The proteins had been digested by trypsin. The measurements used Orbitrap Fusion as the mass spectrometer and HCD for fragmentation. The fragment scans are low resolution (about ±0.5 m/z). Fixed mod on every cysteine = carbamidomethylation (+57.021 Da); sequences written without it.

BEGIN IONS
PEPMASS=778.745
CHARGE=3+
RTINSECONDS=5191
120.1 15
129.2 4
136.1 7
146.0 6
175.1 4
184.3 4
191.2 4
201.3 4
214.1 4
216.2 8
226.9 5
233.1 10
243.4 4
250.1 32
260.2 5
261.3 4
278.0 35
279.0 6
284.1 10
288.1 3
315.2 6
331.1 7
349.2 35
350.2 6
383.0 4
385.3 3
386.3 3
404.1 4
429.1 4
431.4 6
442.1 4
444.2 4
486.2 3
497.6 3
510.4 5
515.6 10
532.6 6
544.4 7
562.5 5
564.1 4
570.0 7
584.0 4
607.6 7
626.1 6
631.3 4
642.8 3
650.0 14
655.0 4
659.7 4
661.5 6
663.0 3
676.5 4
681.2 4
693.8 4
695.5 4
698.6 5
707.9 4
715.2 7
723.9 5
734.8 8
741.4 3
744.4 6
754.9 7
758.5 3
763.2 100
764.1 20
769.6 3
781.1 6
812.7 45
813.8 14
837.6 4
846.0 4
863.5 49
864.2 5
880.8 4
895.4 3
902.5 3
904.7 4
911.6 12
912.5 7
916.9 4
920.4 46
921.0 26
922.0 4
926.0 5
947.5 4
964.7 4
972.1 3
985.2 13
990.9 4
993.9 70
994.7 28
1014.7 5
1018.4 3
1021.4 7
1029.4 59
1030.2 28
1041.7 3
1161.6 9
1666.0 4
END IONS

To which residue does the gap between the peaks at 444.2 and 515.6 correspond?
The step is 71.4; alanine (A) has residue mass 71.0 and matches it.

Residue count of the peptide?
Length: 20 residues.

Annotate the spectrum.
175.1 = y1; 444.2 = y3; 515.6 = y4; 1161.6 = y10; 650.0 = y11 2+; 763.2 = y13 2+; 812.7 = y14 2+; 863.5 = y15 2+; 920.4 = y16 2+; 993.9 = y17 2+; 1029.4 = y18 2+; 278.0 = b2; 349.2 = b3; 250.1 = a2; 120.1 = immonium F; 136.1 = immonium Y; 350.2 = b3 isotope

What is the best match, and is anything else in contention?
NYAFNTVPEHVVGLMFALRR
Reliability: firm, 99%

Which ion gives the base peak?
The ion y13 2+ gives the peak at m/z 763.2; it corresponds to the last 13 residues (PEHVVGLMFALRR), charge 2+.

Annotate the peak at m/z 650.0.
Ion: y11 2+. m/z: 650.0. Corresponds to the last 11 residues (HVVGLMFALRR), charge 2+.